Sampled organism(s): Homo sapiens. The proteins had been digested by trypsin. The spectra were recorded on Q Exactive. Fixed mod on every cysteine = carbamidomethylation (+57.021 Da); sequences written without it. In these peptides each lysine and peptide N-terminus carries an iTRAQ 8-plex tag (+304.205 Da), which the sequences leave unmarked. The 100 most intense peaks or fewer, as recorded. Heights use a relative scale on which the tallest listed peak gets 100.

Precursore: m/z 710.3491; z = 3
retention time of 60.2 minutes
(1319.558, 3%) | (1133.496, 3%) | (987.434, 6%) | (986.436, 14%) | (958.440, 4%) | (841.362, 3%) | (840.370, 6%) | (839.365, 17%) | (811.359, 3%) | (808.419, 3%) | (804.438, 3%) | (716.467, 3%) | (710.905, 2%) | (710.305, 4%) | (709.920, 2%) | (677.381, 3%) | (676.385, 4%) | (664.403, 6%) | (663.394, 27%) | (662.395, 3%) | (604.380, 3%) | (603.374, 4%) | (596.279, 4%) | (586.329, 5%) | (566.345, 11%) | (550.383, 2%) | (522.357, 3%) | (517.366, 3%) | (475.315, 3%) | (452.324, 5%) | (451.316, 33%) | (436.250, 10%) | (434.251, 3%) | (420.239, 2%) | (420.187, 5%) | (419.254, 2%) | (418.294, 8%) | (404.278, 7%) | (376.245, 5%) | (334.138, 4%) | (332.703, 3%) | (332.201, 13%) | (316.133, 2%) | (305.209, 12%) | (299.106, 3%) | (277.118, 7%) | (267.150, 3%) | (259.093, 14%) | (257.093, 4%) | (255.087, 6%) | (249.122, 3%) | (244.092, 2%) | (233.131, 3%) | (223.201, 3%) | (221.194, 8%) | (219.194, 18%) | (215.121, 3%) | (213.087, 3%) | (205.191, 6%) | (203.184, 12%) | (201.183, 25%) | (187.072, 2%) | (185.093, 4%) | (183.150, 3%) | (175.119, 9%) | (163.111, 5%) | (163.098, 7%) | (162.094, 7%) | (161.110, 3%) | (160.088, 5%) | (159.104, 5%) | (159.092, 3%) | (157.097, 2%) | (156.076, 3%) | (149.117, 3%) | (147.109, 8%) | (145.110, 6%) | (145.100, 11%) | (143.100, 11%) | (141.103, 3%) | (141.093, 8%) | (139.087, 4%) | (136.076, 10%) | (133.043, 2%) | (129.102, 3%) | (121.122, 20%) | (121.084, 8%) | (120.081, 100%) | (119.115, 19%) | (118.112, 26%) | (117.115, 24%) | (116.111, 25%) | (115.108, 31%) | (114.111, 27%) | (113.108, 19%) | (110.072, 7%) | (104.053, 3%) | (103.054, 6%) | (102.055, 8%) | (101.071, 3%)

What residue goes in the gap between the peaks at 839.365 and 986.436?
For a gap of 147.071, the match is phenylalanine (F), with residue mass 147.068.

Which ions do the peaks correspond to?
451.316  y(1) +K
566.345  y(2) +D
663.394  y(3) +P
332.201  y(3)++
434.251  y(5)++ +GF
436.250  b(1) +M
596.279  b(2) +C
839.365  b(4) +NE
986.436  b(5) +F
1133.496  b(6) +F
1319.558  b(8) +EG
958.440  a(5)
334.138  FEG internal
102.055  immonium E
104.053  immonium M
133.043  immonium C(cam)
305.209  cleaved tag
113.108  reporter
114.111  reporter
115.108  reporter
116.111  reporter
117.115  reporter
118.112  reporter
119.115  reporter
121.122  reporter
332.703  y(3)++ isotope
664.403  y(3) isotope
840.370  b(4) isotope
987.434  b(5) isotope

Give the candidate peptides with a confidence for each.
MCNEFFEGFPDK
Match probability: 0.99

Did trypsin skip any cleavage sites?
Count: 0.

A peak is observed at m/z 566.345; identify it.
Assignment for m/z 566.345: y(2), i.e. the last 2 residues (DK), charge 1+.